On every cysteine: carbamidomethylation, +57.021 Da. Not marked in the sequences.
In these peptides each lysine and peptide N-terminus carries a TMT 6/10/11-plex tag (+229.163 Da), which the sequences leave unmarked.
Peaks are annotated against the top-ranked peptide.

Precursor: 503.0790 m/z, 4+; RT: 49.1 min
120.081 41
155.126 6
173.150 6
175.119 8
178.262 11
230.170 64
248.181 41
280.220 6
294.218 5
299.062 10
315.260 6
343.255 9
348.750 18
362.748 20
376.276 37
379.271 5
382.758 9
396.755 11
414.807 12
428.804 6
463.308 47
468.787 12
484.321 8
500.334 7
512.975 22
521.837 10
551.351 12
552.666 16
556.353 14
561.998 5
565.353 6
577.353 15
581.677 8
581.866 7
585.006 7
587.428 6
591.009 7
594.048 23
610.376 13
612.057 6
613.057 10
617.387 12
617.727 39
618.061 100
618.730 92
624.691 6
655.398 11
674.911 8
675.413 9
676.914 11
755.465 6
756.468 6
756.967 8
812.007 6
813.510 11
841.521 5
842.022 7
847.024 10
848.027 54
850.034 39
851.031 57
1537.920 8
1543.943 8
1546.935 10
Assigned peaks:
  120.08 immonium F
  230.17 cleaved tag
  315.26 a1
  343.26 b1
  376.28 y1
  379.27 b3++
  428.80 b4++
  484.32 y4++
  521.84 b6++
  556.35 y9+++
  565.35 b7++
  577.35 y6++
  655.40 y8++
Suggested sequence: LKGVGESFKK
How sure: confident, 99%
Competing matches: n/a
Molecular formula: C82[13C]16H165N17[15N]4O22
Explained intensity: 21%
Backbone bonds with an ion: 7 of 9
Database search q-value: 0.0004
Stretches of unproven order: G5-E6, F8-K9

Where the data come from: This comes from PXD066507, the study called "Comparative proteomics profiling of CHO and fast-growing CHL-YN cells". Source organism: Cricetulus griseus. Experimental condition: tmt channels: CHO-K1-IgG cells, CHL-YN-IgG cells, lung tissue (triplicates); fraction: 23. The peptides come from proteins digested with trypsin. These are HCD spectra acquired on Orbitrap Fusion Lumos.